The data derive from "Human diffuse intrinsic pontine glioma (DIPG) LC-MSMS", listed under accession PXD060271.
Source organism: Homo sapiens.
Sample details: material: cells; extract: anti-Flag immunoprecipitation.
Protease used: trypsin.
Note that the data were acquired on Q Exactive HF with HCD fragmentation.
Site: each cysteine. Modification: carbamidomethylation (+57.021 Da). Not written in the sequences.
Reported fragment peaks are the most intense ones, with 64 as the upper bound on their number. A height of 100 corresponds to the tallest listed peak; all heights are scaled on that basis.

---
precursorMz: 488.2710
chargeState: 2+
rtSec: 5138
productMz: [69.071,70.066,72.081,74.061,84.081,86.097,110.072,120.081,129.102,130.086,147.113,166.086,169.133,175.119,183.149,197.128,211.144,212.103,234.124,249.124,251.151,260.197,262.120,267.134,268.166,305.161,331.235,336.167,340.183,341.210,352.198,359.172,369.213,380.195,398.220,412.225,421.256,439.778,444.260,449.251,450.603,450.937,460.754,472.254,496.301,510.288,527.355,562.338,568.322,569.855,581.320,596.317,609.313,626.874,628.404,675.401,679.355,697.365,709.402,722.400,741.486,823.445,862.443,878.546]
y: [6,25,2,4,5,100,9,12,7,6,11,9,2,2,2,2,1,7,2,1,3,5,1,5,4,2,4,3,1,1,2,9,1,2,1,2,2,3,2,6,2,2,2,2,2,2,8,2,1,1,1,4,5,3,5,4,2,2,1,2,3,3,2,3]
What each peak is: 166.086 [y1 +F], 267.134 [y2 +T], 862.443 [y7], 211.144 [b2 +IP], 449.251 [b4 +TH], 562.338 [b5 +L], 709.402 [b6 +F], 249.124 [y2-H2O], 183.149 [a2], 421.256 [a4], 251.151 [internal-HL], 336.167 [internal-PTH], 352.198 [internal-THL], 398.220 [internal-HLF], 596.317 [internal-PTHLF], 697.365 [internal-PTHLFT], 70.066 [imm(P)], 74.061 [imm(T)], 86.097 [imm(L/I)], 110.072 [imm(H)], 120.081 [imm(F)]
Ranked matches:
#1 IPTHLFTF (75%)
Measured neutral mass: 974.527 Da